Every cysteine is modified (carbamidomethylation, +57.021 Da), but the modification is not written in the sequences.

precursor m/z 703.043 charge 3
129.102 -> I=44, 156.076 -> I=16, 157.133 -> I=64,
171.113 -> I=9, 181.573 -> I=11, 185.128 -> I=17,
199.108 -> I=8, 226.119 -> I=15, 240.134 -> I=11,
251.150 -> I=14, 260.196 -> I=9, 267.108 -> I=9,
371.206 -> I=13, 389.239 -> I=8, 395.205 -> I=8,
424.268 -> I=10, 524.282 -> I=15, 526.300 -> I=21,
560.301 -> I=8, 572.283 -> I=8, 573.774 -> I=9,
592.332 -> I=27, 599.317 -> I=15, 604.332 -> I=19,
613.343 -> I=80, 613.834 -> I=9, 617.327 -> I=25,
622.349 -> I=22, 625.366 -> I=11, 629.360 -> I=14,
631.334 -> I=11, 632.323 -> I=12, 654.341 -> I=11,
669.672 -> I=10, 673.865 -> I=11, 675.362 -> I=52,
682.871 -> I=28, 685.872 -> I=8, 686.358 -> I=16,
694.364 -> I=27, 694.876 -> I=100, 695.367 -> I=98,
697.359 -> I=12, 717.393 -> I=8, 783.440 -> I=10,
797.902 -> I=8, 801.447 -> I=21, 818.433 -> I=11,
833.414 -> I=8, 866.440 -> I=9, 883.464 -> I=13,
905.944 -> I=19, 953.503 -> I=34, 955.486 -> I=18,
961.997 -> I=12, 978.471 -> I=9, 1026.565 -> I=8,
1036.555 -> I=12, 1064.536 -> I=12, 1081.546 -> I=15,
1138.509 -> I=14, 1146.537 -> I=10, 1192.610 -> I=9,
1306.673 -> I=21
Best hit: AIGTGKTATPQQAQEVHEKL
How sure: 90%
Calculated mass: 2106.1069 Da | Cleavages seen: 9 of 19 | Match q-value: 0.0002 | Organism: Homo sapiens | Measured neutral mass: 2106.107 Da | Stretches of unproven order: A1-I2, G3-T7, A8-T9, P10-Q11, A13-E15, K19-L20
Matched peaks:
129.102 -> I=44 none, 156.076 -> I=16 none, 157.133 -> I=64 a2,
171.113 -> I=9 none, 181.573 -> I=11 none, 185.128 -> I=17 b2,
199.108 -> I=8 none, 226.119 -> I=15 none, 240.134 -> I=11 none,
251.150 -> I=14 none, 260.196 -> I=9 y2, 267.108 -> I=9 none,
371.206 -> I=13 none, 389.239 -> I=8 y3, 395.205 -> I=8 internal HEK,
424.268 -> I=10 none, 524.282 -> I=15 none, 526.300 -> I=21 y4,
560.301 -> I=8 none, 572.283 -> I=8 none, 573.774 -> I=9 none,
592.332 -> I=27 none, 599.317 -> I=15 none, 604.332 -> I=19 none,
613.343 -> I=80 none, 613.834 -> I=9 none, 617.327 -> I=25 none,
622.349 -> I=22 none, 625.366 -> I=11 y5, 629.360 -> I=14 b7,
631.334 -> I=11 none, 632.323 -> I=12 none, 654.341 -> I=11 none,
669.672 -> I=10 none, 673.865 -> I=11 none, 675.362 -> I=52 none,
682.871 -> I=28 none, 685.872 -> I=8 none, 686.358 -> I=16 none,
694.364 -> I=27 none, 694.876 -> I=100 none, 695.367 -> I=98 none,
697.359 -> I=12 prec-NH3^3+, 717.393 -> I=8 none, 783.440 -> I=10 b9-H2O,
797.902 -> I=8 none, 801.447 -> I=21 b9, 818.433 -> I=11 none,
833.414 -> I=8 none, 866.440 -> I=9 none, 883.464 -> I=13 none,
905.944 -> I=19 none, 953.503 -> I=34 y8, 955.486 -> I=18 none,
961.997 -> I=12 y18^2+, 978.471 -> I=9 none, 1026.565 -> I=8 b11,
1036.555 -> I=12 none, 1064.536 -> I=12 y9-NH3, 1081.546 -> I=15 none,
1138.509 -> I=14 none, 1146.537 -> I=10 none, 1192.610 -> I=9 none,
1306.673 -> I=21 y11

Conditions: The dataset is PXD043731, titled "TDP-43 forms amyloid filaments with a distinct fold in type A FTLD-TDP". Organism(s): Homo sapiens. The study determines cryo-EM structures of assembled TDP-43 filaments from prefrontal cortex of individuals with type A FTLD-TDP. Mass spectrometry of the sarkosyl-insoluble, pronase-treated filament fraction was used to identify post-translational modifications of assembled TDP-43. The two runs are STAGE-tip fractions of chymotryptic digests; there is no control group. The digest was prepared with chymotrypsin. Fragmentation by HCD; spectra measured on Orbitrap Eclipse.